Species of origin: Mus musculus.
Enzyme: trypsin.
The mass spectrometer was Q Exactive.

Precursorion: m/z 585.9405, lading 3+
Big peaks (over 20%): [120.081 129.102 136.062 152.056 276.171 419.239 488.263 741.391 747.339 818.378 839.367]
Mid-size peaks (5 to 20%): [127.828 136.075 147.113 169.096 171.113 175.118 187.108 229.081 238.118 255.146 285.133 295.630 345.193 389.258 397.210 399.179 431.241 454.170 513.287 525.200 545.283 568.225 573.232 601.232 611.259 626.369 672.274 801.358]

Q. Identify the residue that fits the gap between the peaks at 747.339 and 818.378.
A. The spacing comes out at 71.039. That corresponds to alanine (A), residue mass 71.037.

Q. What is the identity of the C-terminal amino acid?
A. K, that is, lysine.

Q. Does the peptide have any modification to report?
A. Yes, specifically phosphorylation on S3.

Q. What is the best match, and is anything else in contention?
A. KFS(ph)PALDVASDNHFK [near certain]

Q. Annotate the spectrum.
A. b7 = 839.367 | y6 = 747.339 | y7 = 818.378 | y1-18 = 129.102 | imm(F) = 120.081 | b7-98 = 741.391 | b2 = 276.171 | y4 = 545.283 | internal-VA = 171.113 | y7-17 = 801.358 | y1 = 147.113 | b5 = 611.259 | b6-98 = 626.369 | internal-SDNH = 454.170 | y3 = 431.241 | internal-PALD = 397.210 | b3-98 = 345.193 | internal-HF = 285.133 | b5-98 = 513.287 | internal-PA = 169.096 | internal-NHF = 399.179